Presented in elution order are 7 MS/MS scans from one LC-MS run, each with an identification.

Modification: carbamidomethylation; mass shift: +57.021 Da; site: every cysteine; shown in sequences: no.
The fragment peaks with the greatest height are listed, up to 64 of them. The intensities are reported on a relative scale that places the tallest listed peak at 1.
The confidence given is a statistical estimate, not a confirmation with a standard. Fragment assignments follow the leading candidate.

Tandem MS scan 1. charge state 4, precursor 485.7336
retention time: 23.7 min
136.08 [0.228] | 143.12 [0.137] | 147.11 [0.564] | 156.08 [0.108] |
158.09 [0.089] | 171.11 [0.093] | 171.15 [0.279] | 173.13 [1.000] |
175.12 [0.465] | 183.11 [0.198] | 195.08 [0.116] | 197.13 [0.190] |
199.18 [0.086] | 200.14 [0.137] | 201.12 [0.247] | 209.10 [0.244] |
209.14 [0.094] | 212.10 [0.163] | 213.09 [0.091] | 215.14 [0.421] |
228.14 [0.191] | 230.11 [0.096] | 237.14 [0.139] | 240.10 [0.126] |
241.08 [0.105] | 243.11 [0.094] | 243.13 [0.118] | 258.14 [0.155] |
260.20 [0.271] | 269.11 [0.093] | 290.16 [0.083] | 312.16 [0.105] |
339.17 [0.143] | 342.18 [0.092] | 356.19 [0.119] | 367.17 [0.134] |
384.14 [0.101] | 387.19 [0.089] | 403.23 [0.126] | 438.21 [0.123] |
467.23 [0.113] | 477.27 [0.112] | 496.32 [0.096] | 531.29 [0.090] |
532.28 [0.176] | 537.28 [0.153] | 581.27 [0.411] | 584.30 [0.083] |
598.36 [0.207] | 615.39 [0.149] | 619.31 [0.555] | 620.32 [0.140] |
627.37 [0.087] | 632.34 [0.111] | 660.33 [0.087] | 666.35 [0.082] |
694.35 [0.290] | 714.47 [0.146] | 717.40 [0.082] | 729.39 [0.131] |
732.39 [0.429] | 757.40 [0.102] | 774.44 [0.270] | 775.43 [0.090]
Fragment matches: y1 +K (147.11); y2 +L (260.20); y4 +HV (496.32); y5 +M (627.37); b2 +TV (201.12); b2-H2O (183.11); b6-H2O (620.32); a2 (173.13); internal-DMH (384.14); internal-TQHA (438.21)
Potential peptides:
  TVTQHAVEGDCDMHVLK (fairly confident, 90%)
Calculated monoisotopic mass: 1938.8928 Da
Bond coverage: 5 of 16

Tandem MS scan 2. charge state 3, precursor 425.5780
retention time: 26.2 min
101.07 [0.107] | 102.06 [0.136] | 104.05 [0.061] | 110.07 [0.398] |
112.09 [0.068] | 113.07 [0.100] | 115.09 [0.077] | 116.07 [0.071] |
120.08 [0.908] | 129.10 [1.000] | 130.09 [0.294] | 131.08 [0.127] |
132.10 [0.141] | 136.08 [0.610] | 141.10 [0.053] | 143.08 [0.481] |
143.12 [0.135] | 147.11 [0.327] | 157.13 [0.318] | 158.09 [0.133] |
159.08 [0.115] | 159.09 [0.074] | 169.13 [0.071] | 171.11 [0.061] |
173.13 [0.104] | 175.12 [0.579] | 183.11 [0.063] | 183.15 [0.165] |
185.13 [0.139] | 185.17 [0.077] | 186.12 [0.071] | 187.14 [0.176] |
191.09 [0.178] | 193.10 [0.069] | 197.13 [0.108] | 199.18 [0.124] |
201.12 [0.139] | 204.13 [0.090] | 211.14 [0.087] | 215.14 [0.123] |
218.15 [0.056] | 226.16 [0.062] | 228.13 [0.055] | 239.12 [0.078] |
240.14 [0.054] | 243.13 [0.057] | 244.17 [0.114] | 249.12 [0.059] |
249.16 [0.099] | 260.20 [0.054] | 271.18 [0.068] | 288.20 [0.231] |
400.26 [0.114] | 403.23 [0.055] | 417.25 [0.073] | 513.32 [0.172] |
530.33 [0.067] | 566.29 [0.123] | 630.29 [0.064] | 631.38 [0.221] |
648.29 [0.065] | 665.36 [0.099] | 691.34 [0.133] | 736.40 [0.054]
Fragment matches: y1 +K (147.11); y2 +A (218.15); y3^2 +F (183.11); y4^2 +N (240.14); b2 +GT (159.08); y1-H2O (129.10); y1-NH3 (130.09); y2-NH3 (201.12); b7-H2O (665.36); a2 (131.08); E immonium (102.06); F immonium (120.08)
Potential peptides:
  GTGKPLEINFAK (fairly confident, 90%)
Calculated monoisotopic mass: 1273.7030 Da
Bond coverage: 5 of 11

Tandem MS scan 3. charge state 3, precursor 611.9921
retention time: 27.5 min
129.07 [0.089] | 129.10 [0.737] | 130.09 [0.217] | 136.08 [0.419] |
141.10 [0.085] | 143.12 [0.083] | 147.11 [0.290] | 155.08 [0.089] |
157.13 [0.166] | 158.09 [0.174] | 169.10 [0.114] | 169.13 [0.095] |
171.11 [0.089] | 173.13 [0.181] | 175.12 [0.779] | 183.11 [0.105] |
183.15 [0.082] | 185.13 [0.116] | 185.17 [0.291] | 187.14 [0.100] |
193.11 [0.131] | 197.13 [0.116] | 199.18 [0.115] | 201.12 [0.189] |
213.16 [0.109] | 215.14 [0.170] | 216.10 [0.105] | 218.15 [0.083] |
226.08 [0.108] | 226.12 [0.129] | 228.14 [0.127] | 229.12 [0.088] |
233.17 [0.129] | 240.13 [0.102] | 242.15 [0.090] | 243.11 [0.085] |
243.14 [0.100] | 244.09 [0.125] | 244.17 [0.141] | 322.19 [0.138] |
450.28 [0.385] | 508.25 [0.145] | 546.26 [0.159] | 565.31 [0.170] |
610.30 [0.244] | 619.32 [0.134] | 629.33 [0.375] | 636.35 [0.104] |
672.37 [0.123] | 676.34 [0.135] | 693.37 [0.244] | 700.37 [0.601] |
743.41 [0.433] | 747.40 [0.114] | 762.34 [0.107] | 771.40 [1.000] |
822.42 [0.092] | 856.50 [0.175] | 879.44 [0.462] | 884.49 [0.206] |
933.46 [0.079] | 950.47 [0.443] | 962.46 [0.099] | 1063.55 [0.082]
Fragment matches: y1 +R (175.12); y2 +F (322.19); y3 +K (450.28); y4 +D (565.31); y5 +Q (693.37); y6 +E (822.42); y7 +G (879.44); y8 +A (950.47); y9 +L (1063.55); b5 (629.33); b6 +A (700.37); b7 +A (771.40); b8 +L (884.49); y1-NH3 (158.09); y5-NH3 (676.34); a6 (672.37); a7 (743.41); a8 (856.50); internal-AG (129.07); internal-AL-CO (157.13); internal-AL (185.13); internal-EL-CO (215.14); internal-QD-CO (216.10); internal-LAG (242.15); internal-EL (243.14); internal-QD (244.09)
Potential peptides:
  TRELEAALAGEQDKFR (confident, 99%)
Calculated monoisotopic mass: 1832.9381 Da
Bond coverage: 11 of 15

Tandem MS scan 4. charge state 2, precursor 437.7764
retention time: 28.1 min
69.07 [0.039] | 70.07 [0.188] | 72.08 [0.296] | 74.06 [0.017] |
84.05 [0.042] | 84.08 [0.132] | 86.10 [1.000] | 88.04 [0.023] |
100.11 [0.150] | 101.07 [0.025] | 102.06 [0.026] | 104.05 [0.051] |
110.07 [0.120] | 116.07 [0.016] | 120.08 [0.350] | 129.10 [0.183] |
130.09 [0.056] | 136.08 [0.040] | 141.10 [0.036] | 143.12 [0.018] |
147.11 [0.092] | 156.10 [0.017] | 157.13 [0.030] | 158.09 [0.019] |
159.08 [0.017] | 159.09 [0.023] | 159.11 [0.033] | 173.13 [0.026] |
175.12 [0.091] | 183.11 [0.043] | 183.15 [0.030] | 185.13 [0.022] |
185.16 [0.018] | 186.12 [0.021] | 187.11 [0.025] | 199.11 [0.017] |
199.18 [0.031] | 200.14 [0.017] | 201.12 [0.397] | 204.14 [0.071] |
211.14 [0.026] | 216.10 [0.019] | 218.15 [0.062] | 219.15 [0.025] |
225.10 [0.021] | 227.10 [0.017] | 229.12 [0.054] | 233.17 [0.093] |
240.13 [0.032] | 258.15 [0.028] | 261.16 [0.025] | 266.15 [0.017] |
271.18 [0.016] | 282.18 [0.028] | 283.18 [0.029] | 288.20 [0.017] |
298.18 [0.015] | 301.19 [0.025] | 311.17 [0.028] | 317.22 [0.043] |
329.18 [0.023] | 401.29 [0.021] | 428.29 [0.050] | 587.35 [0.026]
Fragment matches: y1 +K (147.11); y2 +A (218.15); y4 +PL (428.29); b2 +IF (261.16); y1-H2O (129.10); y1-NH3 (130.09); y2-H2O (200.14); y2-NH3 (201.12); a2 (233.17); internal-LA-CO (157.13); internal-VS-CO (159.11); internal-PL-CO (183.15); internal-LA (185.13); internal-VS (187.11); internal-PL (211.14); internal-PLA (282.18); P immonium (70.07); V immonium (72.08); K-NH3 immonium (84.08); L/I immonium (86.10); F immonium (120.08)
Potential peptides:
  IFVSPLAK (fairly confident, 85%)
Calculated monoisotopic mass: 873.5324 Da
Bond coverage: 4 of 7

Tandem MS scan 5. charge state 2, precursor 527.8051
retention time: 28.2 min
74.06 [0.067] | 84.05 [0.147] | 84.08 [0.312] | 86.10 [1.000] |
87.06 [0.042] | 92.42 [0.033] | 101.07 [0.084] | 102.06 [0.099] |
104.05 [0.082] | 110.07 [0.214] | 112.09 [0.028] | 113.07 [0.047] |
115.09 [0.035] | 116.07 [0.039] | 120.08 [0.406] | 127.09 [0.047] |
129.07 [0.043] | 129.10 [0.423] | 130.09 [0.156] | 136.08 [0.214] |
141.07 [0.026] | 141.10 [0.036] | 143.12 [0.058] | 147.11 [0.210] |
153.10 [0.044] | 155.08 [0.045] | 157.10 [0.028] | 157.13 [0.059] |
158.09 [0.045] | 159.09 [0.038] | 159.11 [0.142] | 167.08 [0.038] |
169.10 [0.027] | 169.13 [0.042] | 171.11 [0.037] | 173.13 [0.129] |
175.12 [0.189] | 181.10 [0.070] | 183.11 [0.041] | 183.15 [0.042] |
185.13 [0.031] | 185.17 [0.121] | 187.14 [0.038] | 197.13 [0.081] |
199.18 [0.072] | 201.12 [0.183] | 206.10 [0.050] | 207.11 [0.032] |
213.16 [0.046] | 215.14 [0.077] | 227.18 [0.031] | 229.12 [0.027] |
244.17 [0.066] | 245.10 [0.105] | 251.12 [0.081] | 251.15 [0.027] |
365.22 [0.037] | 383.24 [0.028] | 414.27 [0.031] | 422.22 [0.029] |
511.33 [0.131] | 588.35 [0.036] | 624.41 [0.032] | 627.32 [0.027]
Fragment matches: y1 +K (147.11); y4 +PGI (414.27); y5 +P (511.33); y6 +I (624.41); y1-H2O (129.10); y1-NH3 (130.09); b2-H2O (169.10); a2 (159.11); internal-IPPG (365.22); K-NH3 immonium (84.08); L/I immonium (86.10); M immonium (104.05)
Potential peptides:
  SVPM[Oxidation]IPPGIK (fairly confident, 90%)
Calculated monoisotopic mass: 1053.5893 Da
Bond coverage: 4 of 9

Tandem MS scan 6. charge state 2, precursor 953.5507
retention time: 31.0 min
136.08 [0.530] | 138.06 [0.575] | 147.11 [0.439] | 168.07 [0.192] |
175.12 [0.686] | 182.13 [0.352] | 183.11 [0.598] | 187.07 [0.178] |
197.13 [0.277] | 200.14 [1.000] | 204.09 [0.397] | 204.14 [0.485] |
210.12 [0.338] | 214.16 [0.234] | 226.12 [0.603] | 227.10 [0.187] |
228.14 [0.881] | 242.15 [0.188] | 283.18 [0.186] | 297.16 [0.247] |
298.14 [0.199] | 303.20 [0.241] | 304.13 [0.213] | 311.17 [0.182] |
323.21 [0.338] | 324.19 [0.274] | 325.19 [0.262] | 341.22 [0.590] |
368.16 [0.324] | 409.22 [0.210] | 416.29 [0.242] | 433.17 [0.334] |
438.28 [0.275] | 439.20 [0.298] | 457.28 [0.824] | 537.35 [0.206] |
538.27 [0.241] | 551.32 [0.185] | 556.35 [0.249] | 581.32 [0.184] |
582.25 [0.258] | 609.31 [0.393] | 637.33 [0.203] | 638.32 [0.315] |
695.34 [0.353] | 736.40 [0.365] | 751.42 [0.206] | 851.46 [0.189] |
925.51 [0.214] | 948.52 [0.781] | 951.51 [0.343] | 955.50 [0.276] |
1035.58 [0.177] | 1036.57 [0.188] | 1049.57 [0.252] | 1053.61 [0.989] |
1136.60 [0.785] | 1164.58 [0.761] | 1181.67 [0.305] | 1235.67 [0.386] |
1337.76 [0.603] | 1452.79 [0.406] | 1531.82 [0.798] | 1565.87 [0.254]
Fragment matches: y1 +K (147.11); y2 +G (204.14); y3 +V (303.20); y4 +L (416.29); y10 (1053.61); y11 +Q (1181.67); y13 +GV (1337.76); y14 +D (1452.79); y15 +L (1565.87); b2 +QV (228.14); b3 +L (341.22); y10-NH3 (1036.57); b2-H2O (210.12); b3-H2O (323.21); b3-NH3 (324.19); b5-H2O (551.32); a2 (200.14); internal-PEA (298.14); internal-VQP (325.19)
Potential peptides:
  QVLLDGVQPSRPEALVGK (confident, 99%)
Calculated monoisotopic mass: 1905.0684 Da
Bond coverage: 10 of 17

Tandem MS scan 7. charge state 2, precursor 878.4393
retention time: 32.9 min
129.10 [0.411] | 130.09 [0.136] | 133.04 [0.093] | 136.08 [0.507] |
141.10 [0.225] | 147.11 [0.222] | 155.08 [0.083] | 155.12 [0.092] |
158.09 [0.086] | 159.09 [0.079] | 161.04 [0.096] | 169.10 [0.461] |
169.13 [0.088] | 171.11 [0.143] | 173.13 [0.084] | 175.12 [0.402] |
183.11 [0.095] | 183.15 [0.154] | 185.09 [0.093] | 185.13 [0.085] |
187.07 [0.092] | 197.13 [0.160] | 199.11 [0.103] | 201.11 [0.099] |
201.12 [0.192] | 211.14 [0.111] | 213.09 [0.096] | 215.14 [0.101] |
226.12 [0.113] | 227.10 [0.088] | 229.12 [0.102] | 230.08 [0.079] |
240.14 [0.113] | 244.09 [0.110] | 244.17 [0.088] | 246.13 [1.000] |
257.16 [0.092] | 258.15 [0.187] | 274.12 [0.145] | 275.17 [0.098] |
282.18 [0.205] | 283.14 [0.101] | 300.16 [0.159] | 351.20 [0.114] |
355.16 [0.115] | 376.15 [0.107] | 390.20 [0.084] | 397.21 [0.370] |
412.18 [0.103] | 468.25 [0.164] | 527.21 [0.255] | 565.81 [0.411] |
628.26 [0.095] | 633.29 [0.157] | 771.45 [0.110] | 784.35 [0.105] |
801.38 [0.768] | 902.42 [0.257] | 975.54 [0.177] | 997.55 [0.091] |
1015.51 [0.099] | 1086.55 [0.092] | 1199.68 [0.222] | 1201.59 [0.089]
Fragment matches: y1 +K (147.11); y2 +Q (275.17); y3 +D (390.20); y5 +NE (633.29); y7 +PA (801.38); y8 +T (902.42); y9 +L (1015.51); y10 +A (1086.55); b2 +CI (274.12); y1-H2O (129.10); y1-NH3 (130.09); y2-H2O (257.16); y2-NH3 (258.15); y7-NH3 (784.35); a1 (133.04); a2 (246.13); internal-IPA (282.18); internal-PAN (283.14); internal-ALD (300.16); internal-PALD (397.21); internal-PANE (412.18); internal-PALDA (468.25); internal-PANED (527.21)
Potential peptides:
  CIPALDALTPANEDQK (confident, 99%)
Calculated monoisotopic mass: 1754.8509 Da
Bond coverage: 9 of 15

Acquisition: The study's record names Rattus norvegicus and Cavia porcellus. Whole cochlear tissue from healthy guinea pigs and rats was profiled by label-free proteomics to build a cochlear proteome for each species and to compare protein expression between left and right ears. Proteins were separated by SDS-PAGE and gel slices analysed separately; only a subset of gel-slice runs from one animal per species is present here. Conditions of this sample: run type: fraction series; material: cochlea (whole tissue); health: healthy; extract: SDS-PAGE in-gel trypsin digest; fraction: gel slice 4. Peptides were produced with trypsin as the protease. Mass spectrometer: Q Exactive. Fragmentation method: HCD.